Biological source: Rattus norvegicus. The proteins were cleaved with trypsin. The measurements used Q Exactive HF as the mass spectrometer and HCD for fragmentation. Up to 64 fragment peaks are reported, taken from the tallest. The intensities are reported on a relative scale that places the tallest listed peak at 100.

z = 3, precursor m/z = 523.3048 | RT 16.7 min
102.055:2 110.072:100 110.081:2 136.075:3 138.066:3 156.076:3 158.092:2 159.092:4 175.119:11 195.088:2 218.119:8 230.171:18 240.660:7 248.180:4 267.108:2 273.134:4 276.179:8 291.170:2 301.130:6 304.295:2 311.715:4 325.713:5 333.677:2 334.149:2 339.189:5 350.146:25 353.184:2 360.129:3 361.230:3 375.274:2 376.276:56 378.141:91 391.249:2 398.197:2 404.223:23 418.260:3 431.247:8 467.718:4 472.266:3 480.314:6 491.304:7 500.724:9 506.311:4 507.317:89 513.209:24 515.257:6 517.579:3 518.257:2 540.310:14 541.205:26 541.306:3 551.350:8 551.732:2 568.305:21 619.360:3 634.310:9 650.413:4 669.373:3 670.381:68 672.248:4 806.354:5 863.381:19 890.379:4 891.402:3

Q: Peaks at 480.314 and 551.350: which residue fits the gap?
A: For a gap of 71.036, the match is alanine (A), with residue mass 71.037.

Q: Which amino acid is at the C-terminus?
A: Lysine (K)

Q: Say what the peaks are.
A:
110.072 imm H
230.171 whole tag
240.660 b2^2
276.179 b3^2
325.713 b4^2
361.230 b5^2
376.276 y1
480.314 b2
491.304 y2
551.350 b3
619.360 y3
650.413 b4

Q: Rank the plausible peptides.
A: [TMT6plex]-IHAVANNQDK[TMT6plex] (99%)

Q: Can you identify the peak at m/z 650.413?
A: At m/z 650.413 the ion is b4, which denotes the first 4 residues (IHAV), charge 1+.